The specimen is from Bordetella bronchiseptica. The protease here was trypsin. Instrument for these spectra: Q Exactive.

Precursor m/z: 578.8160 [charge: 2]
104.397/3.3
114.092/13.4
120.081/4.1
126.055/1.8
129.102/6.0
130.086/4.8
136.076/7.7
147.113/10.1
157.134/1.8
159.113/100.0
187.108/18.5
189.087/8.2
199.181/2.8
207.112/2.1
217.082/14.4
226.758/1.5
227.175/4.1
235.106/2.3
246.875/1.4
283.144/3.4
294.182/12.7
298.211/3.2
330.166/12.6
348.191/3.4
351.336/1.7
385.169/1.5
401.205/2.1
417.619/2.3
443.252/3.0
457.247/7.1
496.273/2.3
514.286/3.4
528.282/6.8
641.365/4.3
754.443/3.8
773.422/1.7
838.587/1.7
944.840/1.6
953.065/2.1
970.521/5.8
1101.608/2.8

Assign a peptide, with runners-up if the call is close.
SVSELLAYFK, very strong, 99%

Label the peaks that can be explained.
a2 159.113, b2 187.108, internal-SE 217.082, y2 294.182, internal-SEL 330.166, y1 147.113, internal-SE-CO 189.087, imm(Y) 136.076, y3 457.247, y4 528.282, y1-H2O 129.102, y8 970.521, y1-NH3 130.086, y5 641.365, imm(F) 120.081, internal-LL 227.175, y6 754.443, internal-LAY 348.191, internal-LLA 298.211, internal-SELL 443.252, internal-LL-CO 199.181, internal-AY 235.106, internal-AY-CO 207.112, b4-H2O 385.169

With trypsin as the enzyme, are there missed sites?
No missed cleavages.

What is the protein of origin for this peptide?
Tripartite tricarboxylate transporter family receptor (L490_0923, A0ABR4RGP8), residues 144 to 153.